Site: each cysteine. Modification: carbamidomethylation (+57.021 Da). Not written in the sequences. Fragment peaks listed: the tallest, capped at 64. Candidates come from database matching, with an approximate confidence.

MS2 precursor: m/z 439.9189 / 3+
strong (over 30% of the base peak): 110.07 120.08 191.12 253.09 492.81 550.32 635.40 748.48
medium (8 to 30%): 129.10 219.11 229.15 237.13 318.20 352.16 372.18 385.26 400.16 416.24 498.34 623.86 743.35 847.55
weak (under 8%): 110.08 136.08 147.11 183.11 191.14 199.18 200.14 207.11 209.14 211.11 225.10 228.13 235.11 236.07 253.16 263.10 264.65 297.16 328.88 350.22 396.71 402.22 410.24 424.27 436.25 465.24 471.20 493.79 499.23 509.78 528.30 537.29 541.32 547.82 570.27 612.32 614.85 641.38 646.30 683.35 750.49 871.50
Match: AFDHVLHLRPL
Posterior probability: 0.99
Error: -0.4 ppm
Protein: Nucleolar protein 6 (NOL6, Q9H6R4)
Organism: Homo sapiens
Precursor neutral mass: 1316.735 Da
Peptide ends: one end was not made by the enzyme
Annotation:
229.15,y2
385.26,y3
498.34,y4
635.40,y5
318.20,y5++
748.48,y6
847.55,y7
424.27,y7++
492.81,y8++
328.88,y8+++
550.32,y9++
623.86,y10++
416.24,y10+++
219.11,b2
471.20,b4
570.27,b5
683.35,b6
541.32,y9-H2O++
614.85,y10-H2O++
191.12,a2
209.14,int HV-CO
225.10,int DH-CO
235.11,int FD-CO
237.13,int HV
253.09,int DH
263.10,int FD
350.22,int HVL
352.16,int DHV
400.16,int FDH
465.24,int DHVL
499.23,int FDHV
110.07,Imm-H
120.08,Imm-F

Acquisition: Material from Homo sapiens was analysed. The sample: material: cell lysate affinity pull-down. The digestion used trypsin. Instrument = Q Exactive Plus; fragmentation = HCD.